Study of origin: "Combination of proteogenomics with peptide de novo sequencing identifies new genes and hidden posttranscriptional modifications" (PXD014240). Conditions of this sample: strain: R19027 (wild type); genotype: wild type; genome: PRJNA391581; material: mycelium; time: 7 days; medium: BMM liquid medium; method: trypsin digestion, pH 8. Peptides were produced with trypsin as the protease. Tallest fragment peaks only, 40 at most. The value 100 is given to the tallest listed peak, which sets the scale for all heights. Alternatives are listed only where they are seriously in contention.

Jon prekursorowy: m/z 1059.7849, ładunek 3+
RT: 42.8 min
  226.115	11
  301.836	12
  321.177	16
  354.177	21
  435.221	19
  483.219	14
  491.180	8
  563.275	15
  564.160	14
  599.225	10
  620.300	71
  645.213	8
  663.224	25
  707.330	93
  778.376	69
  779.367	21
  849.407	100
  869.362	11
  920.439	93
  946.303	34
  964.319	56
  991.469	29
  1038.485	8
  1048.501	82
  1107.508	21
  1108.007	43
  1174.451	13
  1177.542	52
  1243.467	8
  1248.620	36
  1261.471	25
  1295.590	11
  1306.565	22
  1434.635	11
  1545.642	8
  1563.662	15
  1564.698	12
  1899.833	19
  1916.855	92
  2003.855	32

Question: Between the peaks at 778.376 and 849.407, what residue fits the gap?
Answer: Measured gap 71.031 versus residue mass 71.037: a match to alanine (A).

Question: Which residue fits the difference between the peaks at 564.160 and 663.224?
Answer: It works out to 99.064, which fits valine (V) (residue mass 99.068).

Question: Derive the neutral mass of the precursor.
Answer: With 1.00728 as the proton mass, (m/z − 1.00728) × 3 = 3176.333 Da.

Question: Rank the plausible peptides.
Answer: GDDM[Oxidation]EVDDAPLSPQQEQEEGAAAASGGANSSK (prob. 0.99)

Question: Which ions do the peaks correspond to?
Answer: 321.177 y3 | 354.177 y8^2 | 435.221 y4 | 483.219 internal-PQQE | 491.180 internal-DM[Oxidation]EV | 563.275 y6 | 564.160 b5 | 599.225 b6-CH4SO | 620.300 y7 | 645.213 b6-H2O | 663.224 b6 | 707.330 y8 | 778.376 y9 | 849.407 y10 | 920.439 y11 | 946.303 b9-H2O | 964.319 b9 | 991.469 y12 | 1048.501 y13 | 1107.508 y23^2 | 1108.007 y23^2 isotope | 1174.451 b11 | 1177.542 y14 | 1243.467 b12-H2O | 1261.471 b12 | 1306.565 y15 | 1434.635 y16 | 1563.662 y17 | 1899.833 y20-NH3 | 1916.855 y20 | 2003.855 y21

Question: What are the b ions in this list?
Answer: b5, b6, b9, b11 and b12.